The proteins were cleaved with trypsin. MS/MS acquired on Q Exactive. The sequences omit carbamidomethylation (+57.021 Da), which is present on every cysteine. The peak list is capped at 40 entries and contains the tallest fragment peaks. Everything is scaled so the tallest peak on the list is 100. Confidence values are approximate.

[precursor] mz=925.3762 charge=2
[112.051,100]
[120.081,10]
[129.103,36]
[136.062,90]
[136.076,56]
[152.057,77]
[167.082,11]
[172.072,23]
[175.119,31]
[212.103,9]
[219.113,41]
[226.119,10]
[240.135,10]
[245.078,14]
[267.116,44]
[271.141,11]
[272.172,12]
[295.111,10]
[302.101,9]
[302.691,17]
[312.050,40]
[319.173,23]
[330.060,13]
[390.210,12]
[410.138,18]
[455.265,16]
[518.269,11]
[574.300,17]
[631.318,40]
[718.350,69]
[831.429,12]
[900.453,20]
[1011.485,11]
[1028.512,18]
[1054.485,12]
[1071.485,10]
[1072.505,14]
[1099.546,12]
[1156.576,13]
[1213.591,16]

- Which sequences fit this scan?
  YMDEGGAQS(+79.97)ISGPSAGSR (99%)

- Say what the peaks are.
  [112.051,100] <unassigned>
[120.081,10] <unassigned>
[129.103,36] <unassigned>
[136.062,90] <unassigned>
[136.076,56] <Y immonium>
[152.057,77] <unassigned>
[167.082,11] <unassigned>
[172.072,23] <unassigned>
[175.119,31] <y1>
[212.103,9] <unassigned>
[219.113,41] <unassigned>
[226.119,10] <unassigned>
[240.135,10] <unassigned>
[245.078,14] <internal DE>
[267.116,44] <a2>
[271.141,11] <unassigned>
[272.172,12] <unassigned>
[295.111,10] <b2>
[302.101,9] <internal DEG>
[302.691,17] <unassigned>
[312.050,40] <unassigned>
[319.173,23] <y3>
[330.060,13] <unassigned>
[390.210,12] <y4>
[410.138,18] <b3>
[455.265,16] <unassigned>
[518.269,11] <unassigned>
[574.300,17] <y6>
[631.318,40] <y7>
[718.350,69] <y8>
[831.429,12] <y9>
[900.453,20] <y10-H3PO4>
[1011.485,11] <unassigned>
[1028.512,18] <y11-H3PO4>
[1054.485,12] <unassigned>
[1071.485,10] <unassigned>
[1072.505,14] <unassigned>
[1099.546,12] <y12-H3PO4>
[1156.576,13] <y13-H3PO4>
[1213.591,16] <y14-H3PO4>

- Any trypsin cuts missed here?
  No missed sites.

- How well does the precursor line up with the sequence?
  The calculated m/z comes out at 925.3748, for an error of +1.6 ppm.

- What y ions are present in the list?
  y1, y3, y4, y6, y7, y8 and y9.